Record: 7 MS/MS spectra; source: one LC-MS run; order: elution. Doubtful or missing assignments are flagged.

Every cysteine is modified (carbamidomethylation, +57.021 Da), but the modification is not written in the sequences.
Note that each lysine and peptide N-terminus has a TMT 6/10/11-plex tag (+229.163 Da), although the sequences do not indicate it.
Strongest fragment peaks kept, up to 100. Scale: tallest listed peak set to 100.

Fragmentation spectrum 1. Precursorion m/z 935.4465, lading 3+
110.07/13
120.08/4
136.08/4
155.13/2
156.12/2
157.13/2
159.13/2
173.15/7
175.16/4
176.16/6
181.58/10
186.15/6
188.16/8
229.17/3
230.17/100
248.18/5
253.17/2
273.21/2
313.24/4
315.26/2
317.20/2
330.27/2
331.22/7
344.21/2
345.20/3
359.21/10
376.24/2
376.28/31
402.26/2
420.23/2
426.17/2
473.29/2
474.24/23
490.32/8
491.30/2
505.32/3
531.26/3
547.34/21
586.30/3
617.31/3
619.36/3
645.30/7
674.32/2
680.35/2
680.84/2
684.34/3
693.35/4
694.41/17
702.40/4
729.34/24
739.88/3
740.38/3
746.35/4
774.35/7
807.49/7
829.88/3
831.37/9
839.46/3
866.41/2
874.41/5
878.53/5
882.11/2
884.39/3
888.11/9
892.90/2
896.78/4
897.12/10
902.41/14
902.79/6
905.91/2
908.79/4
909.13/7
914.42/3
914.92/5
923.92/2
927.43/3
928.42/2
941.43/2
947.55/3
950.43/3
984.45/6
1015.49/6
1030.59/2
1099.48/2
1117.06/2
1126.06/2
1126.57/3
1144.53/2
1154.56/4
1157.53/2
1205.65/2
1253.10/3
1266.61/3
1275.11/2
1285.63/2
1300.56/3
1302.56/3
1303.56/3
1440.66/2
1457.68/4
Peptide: EDGNEGALRGGGDSNTS(ph)ALFGNK (prob. 85%); or EDGNEGALRGGGDSNT(ph)SALFGNK (prob. 15%)
Identified fragments under the best match: immonium F 120.08, whole tag 230.17, a1 331.22, b1 359.21, y1 376.28, y2-17 473.29, b2 474.24, y2 490.32, b3 531.26, y3 547.34, b9^2+ 586.30, a4 617.31, b4 645.30, y4 694.41, b13^2+ 729.34, y13-98^2+ 739.88, y13-98^2+ isotope 740.38, a5 746.35, b5 774.35, y5 807.49, b15^2+ 829.88, b6 831.37, a7 874.41, y6 878.53, b7-18 884.39, b7 902.41, parent-98^3+ 902.79, b17-98^2+ 914.92, y7-98 947.55, b18-98^2+ 950.43, b8 1015.49, y21-98^2+ 1117.06, b9-17 1154.56, y21-17^2+ 1157.53, b11 1285.63, b13-17 1440.66, b13 1457.68

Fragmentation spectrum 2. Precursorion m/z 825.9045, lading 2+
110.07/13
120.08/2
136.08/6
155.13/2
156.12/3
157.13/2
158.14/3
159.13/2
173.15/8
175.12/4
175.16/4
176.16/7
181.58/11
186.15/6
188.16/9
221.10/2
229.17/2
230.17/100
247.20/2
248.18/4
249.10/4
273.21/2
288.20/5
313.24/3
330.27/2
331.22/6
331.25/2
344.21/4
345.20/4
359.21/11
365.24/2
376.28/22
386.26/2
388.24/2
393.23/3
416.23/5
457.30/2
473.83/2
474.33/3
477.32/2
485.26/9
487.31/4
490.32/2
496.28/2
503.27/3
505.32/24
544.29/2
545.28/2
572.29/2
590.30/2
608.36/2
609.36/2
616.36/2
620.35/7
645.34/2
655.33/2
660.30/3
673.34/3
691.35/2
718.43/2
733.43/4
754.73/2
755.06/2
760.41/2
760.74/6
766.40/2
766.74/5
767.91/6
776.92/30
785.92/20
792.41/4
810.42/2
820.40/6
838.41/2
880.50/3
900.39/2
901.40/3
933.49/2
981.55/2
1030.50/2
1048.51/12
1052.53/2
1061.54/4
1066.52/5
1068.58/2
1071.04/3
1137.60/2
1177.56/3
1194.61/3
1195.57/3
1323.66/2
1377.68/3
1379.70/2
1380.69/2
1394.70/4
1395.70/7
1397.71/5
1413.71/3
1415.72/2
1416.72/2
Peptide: EGS(ph)STFLDEK (prob. 35%); or EGSS(ph)TFLDEK (prob. 35%); or EGSST(ph)FLDEK (prob. 25%)
Identified fragments under the best match: immonium F 120.08, whole tag 230.17, a1 331.22, b1 359.21, y1 376.28, a2 388.24, b2 416.23, b3-98 485.26, y2-18 487.31, y2 505.32, b4-98 572.29, y3 620.35, b5-98 673.34, y4 733.43, parent-98^2+ 776.92, b6-98 820.40, y5 880.50, b7-98 933.49, y6 981.55, b8-98 1048.51, y7 1068.58, y8-98 1137.60, b9-98 1177.56, y9-98 1194.61

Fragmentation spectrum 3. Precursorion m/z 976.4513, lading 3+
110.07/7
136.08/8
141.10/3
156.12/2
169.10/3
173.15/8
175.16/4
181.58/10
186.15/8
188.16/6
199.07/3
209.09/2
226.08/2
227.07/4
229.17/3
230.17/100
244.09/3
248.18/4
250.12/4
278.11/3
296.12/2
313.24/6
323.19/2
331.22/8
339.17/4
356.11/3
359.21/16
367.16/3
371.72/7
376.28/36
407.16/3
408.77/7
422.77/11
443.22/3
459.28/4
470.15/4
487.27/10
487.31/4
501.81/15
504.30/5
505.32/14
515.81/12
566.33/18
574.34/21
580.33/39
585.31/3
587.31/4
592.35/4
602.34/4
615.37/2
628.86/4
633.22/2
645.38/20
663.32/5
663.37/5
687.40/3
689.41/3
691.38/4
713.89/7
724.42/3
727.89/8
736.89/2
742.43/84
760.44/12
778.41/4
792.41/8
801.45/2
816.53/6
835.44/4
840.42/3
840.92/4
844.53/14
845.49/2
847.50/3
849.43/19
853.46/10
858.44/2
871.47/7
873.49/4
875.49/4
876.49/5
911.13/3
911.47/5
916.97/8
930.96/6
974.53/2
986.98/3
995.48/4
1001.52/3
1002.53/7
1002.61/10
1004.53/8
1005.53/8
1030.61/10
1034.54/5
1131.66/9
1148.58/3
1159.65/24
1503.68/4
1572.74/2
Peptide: EQKWEPS(ph)EENYEPAS(ph)EK (prob. 99%)
Identified fragments: immonium Y 136.08, internal-PA-28 141.10, internal-PA 169.10, internal-EN-18 226.08, whole tag 230.17, internal-EN 244.09, internal-NY-28 250.12, internal-NY 278.11, y4-98^2+ 323.19, a1 331.22, b1 359.21, y5-98^2+ 371.72, y1 376.28, internal-ENY 407.16, b3^2+ 422.77, a2 459.28, b2 487.27, y2-18 487.31, y2 505.32, b4^2+ 515.81, y3-98 574.34, b5^2+ 580.33, b6^2+ 628.86, y4-98 645.38, b7-98^2+ 663.37, b8-98^2+ 727.89, y5-98 742.43, b9-98^2+ 792.41, internal-QKWE 801.45, a3 816.53, b3 844.53, b10-98^2+ 849.43, y6-98 871.47, b11-98^2+ 930.96, b12-98^2+ 995.48, a4 1002.61, b4 1030.61, y7-98 1034.54, a5 1131.66, y8-98 1148.58, b5 1159.65

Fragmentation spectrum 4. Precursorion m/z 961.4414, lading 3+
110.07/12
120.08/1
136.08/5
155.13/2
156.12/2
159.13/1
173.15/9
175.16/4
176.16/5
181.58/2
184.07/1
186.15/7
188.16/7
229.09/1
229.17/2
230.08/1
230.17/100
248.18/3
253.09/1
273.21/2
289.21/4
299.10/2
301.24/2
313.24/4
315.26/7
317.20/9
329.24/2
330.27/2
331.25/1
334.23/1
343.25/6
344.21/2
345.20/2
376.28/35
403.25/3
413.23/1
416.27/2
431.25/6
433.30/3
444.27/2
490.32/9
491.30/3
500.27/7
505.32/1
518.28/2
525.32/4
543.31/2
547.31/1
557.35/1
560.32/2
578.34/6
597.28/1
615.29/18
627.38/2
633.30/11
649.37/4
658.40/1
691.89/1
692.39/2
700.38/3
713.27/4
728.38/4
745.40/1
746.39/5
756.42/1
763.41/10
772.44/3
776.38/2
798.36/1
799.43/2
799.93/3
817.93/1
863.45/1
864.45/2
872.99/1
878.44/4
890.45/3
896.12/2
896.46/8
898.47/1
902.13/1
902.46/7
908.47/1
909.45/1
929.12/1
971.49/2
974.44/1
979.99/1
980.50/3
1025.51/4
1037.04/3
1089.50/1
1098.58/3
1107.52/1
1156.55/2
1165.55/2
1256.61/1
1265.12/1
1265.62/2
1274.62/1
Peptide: SNSDIYS(ph)ES(ph)QKFDNASDK (prob. 75%); or SNSDIY(ph)S(ph)ESQKFDNASDK (prob. 10%); or SNS(ph)DIYSES(ph)QKFDNASDK (prob. 5%); or SNS(ph)DIYS(ph)ESQKFDNASDK (prob. 5%)
Identified fragments under the best match: immonium F 120.08, immonium Y 136.08, whole tag 230.17, a1 289.21, b1 317.20, y1 376.28, a2 403.25, b2-18 413.23, b2 431.25, y2 491.30, b3-18 500.27, b3 518.28, y3-18 560.32, y3 578.34, b4-18 615.29, b4 633.30, y4 649.37, y8^2+ 691.89, y8^2+ isotope 692.39, b5-18 728.38, y5-18 745.40, b5 746.39, y5 763.41, y6 878.44, b6 909.45, y7 1025.51, b8-98 1107.52

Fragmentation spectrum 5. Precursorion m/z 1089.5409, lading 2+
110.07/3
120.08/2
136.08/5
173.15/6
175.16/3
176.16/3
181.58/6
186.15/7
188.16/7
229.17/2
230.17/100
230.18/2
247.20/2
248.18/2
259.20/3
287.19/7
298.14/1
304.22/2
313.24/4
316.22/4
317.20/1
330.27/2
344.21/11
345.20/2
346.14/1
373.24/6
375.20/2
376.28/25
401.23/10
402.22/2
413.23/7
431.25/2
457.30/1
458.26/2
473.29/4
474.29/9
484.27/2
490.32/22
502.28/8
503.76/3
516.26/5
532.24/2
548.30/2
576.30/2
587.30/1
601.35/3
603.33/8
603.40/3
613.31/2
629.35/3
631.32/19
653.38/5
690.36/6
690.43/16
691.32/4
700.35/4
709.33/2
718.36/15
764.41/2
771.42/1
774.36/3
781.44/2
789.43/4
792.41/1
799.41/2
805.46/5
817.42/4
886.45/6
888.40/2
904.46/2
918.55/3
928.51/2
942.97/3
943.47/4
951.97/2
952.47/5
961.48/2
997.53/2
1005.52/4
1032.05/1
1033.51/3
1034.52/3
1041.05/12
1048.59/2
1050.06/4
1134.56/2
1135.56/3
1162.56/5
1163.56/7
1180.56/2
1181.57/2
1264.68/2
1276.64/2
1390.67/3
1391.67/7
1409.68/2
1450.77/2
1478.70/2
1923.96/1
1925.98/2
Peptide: GNTESVS(ph)FEIDSINK (prob. 99%)
Identified fragments: immonium F 120.08, whole tag 230.17, a1 259.20, b1 287.19, a2 373.24, y1 376.28, b2 401.23, y2-17 473.29, a3 474.29, b3-18 484.27, y2 490.32, b3 502.28, a4 603.33, y3 603.40, b4-18 613.31, b4 631.32, a5 690.36, y4 690.43, b5-18 700.35, b5 718.36, a6 789.43, b6-18 799.41, y5 805.46, b6 817.42, b7-98 886.45, y6 918.55, b8-98 1033.51, b8-98 isotope 1034.52, b9-98 1162.56, b9-98 isotope 1163.56, b11-98 1390.67

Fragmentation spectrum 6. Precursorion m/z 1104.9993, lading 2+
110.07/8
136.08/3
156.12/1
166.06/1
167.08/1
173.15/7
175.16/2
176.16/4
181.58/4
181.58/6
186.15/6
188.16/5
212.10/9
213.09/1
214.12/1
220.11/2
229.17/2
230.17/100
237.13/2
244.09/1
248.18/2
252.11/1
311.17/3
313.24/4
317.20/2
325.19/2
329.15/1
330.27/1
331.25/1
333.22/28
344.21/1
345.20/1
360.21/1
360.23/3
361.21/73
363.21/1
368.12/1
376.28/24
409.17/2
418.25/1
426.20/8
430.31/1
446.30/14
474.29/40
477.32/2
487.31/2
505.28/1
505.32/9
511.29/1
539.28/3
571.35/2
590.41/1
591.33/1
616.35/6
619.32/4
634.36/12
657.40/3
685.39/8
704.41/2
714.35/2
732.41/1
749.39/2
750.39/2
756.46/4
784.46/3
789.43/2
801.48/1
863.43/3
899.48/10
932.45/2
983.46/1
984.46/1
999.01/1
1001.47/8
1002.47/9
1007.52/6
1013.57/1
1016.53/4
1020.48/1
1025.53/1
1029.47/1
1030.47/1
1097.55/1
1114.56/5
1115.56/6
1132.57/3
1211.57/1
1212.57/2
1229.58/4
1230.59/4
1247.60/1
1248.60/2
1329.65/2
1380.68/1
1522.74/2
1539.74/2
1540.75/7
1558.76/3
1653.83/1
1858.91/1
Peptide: MLPNVDIS(ph)S(ph)NDEEK (prob. 99%)
Identified fragments: internal-PN 212.10, internal-NV 214.12, whole tag 230.17, internal-PNV 311.17, internal-LPN 325.19, internal-NVD 329.15, a1 333.22, b1 361.21, y1 376.28, internal-PNVD 426.20, a2 446.30, b2 474.29, y2-18 487.31, y2 505.32, internal-PNVDI 539.28, b3 571.35, y3-18 616.35, y3 634.36, a4 657.40, b4 685.39, y4 749.39, a5 756.46, b5 784.46, y5 863.43, b6 899.48, y6-98 932.45, b9-98 1248.60

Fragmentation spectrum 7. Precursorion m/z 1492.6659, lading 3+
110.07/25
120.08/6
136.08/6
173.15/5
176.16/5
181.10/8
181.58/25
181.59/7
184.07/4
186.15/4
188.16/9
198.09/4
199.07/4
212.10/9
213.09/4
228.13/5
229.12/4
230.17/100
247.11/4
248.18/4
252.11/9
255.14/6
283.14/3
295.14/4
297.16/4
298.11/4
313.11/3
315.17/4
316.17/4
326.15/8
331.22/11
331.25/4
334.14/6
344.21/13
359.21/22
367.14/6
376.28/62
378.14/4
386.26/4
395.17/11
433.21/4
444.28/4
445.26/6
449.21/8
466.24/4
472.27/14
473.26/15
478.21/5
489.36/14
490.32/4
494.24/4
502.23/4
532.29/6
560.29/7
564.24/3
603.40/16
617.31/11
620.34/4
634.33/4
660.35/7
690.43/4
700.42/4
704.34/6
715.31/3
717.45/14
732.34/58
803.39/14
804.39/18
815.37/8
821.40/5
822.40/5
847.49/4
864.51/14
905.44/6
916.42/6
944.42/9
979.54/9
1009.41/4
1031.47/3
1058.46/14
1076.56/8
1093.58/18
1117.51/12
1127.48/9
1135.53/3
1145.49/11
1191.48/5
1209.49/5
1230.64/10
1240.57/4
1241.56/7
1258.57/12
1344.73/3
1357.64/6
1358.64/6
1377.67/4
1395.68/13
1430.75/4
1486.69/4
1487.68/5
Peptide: ENSGDM(ox)ENSLVEYT(ph)PNNS(ph)VFGEVQSIHNDFNNIK (prob. 30%); or ENSGDM(ox)ENSLVEY(ph)T(ph)PNNSVFGEVQSIHNDFNNIK (prob. 20%); or ENSGDM(ox)ENSLVEY(ph)TPNNS(ph)VFGEVQSIHNDFNNIK (prob. 10%); or ENSGDM(ox)ENS(ph)LVEYT(ph)PNNSVFGEVQSIHNDFNNIK (prob. 10%); or anything else (prob. 30%)
Identified fragments under the best match: immonium H 110.07, immonium F 120.08, immonium Y 136.08, whole tag 230.17, internal-NSL-18 297.16, internal-NSL 315.17, internal-PNN 326.15, a1 331.22, internal-FGE 334.14, b1 359.21, internal-HND 367.14, y1 376.28, internal-VFGE 433.21, a2 445.26, internal-QSIH 466.24, b2 473.26, y2 489.36, a3 532.29, b3 560.29, y3 603.40, b4 617.31, y4-17 700.42, a5 704.34, b5-17 715.31, y4 717.45, b5 732.34, b6-64 815.37, y5-17 847.49, y5 864.51, b7-64 944.42, y6 979.54, b8-64 1058.46, y7-17 1076.56, y7 1093.58, b9-64 1145.49, b9-18 1191.48, b9 1209.49, y8 1230.64, b10-64 1258.57, b11-64 1357.64, b11-64 isotope 1358.64, y10 1430.75, b12-64 1486.69, b12-64 isotope 1487.68

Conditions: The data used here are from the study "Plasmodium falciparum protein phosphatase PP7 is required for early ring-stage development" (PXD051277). Organism(s): Plasmodium falciparum 3D7. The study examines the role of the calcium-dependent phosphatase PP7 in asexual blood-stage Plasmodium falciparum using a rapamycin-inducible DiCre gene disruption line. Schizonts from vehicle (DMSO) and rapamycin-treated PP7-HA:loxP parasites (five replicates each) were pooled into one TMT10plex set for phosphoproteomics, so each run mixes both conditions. Sample details: strain: 3D7 DiCre PP7-HA:loxP; material: schizonts (saponin-lysed parasite pellet); medium: RPMI 1640 with Albumax II in human erythrocytes; extract: SMOAC phosphopeptide enrichment, basic reversed-phase fractionation; tmt channels: vehicle (DMSO) vs rapamycin-induced PP7 disruption, 5 each; fraction: fraction 4. Digestion of the proteins employed trypsin. The measurements used Orbitrap Eclipse as the mass spectrometer and HCD for fragmentation.